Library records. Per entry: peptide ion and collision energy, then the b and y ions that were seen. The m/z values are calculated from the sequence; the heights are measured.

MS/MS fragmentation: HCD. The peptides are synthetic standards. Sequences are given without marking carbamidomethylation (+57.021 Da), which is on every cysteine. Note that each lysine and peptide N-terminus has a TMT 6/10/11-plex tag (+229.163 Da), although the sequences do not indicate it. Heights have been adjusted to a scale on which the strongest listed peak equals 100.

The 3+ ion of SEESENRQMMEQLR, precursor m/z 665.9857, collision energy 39
175.119 | 100.0 y1
288.203 | 10.8 y2
317.202 | 10.8 b1
416.262 | 35.1 y3
446.245 | 21.6 b2
531.257 | 24.3 b7(2+)
545.304 | 18.9 y4
575.287 | 37.8 b3
595.286 | 21.6 b8(2+)
603.298 | 59.5 y9(2+)
660.806 | 27.0 b9(2+)
662.319 | 32.4 b4
676.345 | 32.4 y5
711.335 | 21.6 y11(2+)
726.326 | 21.6 b10(2+)
775.856 | 13.5 y12(2+)
790.848 | 43.2 b11(2+)
791.362 | 62.2 b5
807.385 | 27.0 y6
840.377 | 5.4 y13(2+)
854.877 | 24.3 b12(2+)
905.405 | 8.1 b6
911.419 | 16.2 b13(2+)
935.444 | 21.6 y7

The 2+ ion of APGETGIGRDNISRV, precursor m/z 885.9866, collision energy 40
274.187 | 4.0 y2
301.207 | 100.0 b1
361.219 | 6.0 y3
398.260 | 2.0 b2
455.282 | 2.0 b3
474.303 | 6.0 y4
543.804 | 2.0 y10(2+)
584.324 | 19.0 b4
588.346 | 47.0 y5
592.317 | 8.0 b10(2+)
594.328 | 8.0 y11(2+)
649.339 | 4.0 b11(2+)
685.372 | 7.0 b5
703.373 | 10.0 y6
735.887 | 13.0 y14(2+)
742.393 | 13.0 b6
749.397 | 3.0 b13(2+)
827.447 | 28.0 b14(2+)
855.477 | 13.0 b7
1086.601 | 3.0 y10
1183.627 | 9.0 b10
1187.649 | 3.0 y11
1470.766 | 6.0 y14
1497.786 | 5.0 b13

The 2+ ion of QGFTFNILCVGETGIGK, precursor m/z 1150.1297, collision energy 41
358.229 | 71.0 b1
376.276 | 46.0 y1
415.250 | 57.0 b2
433.297 | 88.0 y2
546.381 | 17.0 y3
562.319 | 67.0 b3
603.403 | 37.0 y4
663.366 | 55.0 b4
704.450 | 33.0 y5
810.435 | 31.0 b5
833.493 | 11.0 y6
890.514 | 31.0 y7
924.478 | 100.0 b6
989.583 | 7.0 y8
1037.562 | 29.0 b7
1149.614 | 14.0 y9
1150.646 | 21.0 b8
1262.698 | 4.0 y10
1310.677 | 6.0 b9

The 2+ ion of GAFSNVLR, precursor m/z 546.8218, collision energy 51
175.119 | 100.0 y1
287.192 | 26.0 b1
288.203 | 9.0 y2
358.229 | 63.0 b2
387.271 | 4.0 y3
501.314 | 3.0 y4
505.297 | 55.0 b3
588.346 | 5.0 y5
592.329 | 46.0 b4
706.372 | 49.0 b5
735.415 | 6.0 y6
805.441 | 2.0 b6
806.452 | 2.0 y7

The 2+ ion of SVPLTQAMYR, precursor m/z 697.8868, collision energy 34
175.119 | 39.0 y1
317.202 | 75.0 b1
416.271 | 86.0 b2
469.223 | 6.0 y3
490.255 | 4.0 y8(2+)
540.260 | 5.0 y4
626.407 | 19.0 b4
668.318 | 6.0 y5
727.455 | 8.0 b5
855.514 | 9.0 b6
882.450 | 5.0 y7
926.551 | 16.0 b7
979.503 | 100.0 y8
1057.591 | 13.0 b8
1078.571 | 11.0 y9
1220.655 | 7.0 b9

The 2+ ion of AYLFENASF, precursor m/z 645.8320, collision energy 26
166.086 | 27.0 y1
253.118 | 53.0 y2
464.271 | 6.0 b2
577.355 | 62.0 b3
724.423 | 88.0 b4
853.466 | 100.0 b5
967.509 | 56.0 b6
1038.546 | 69.0 b7
1125.578 | 9.0 b8

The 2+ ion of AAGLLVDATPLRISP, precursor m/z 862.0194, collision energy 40
116.071 | 8.0 y1
203.103 | 9.0 y2
301.207 | 62.0 b1
372.244 | 37.0 b2
429.266 | 61.0 b3
472.288 | 6.0 y4
542.350 | 76.0 b4
585.372 | 4.0 y5
655.434 | 63.0 b5
682.425 | 18.0 y6
704.430 | 19.0 b12(2+)
754.502 | 24.0 b6
760.972 | 2.0 b13(2+)
783.472 | 5.0 y7
804.488 | 5.0 b14(2+)
854.509 | 100.0 y8
869.529 | 62.0 b7
940.567 | 21.0 b8
969.536 | 13.0 y9
1041.614 | 20.0 b9
1068.605 | 13.0 y10
1181.689 | 12.0 y11
1251.751 | 2.0 b11
1294.773 | 3.0 y12
1351.794 | 13.0 y13
1422.832 | 14.0 y14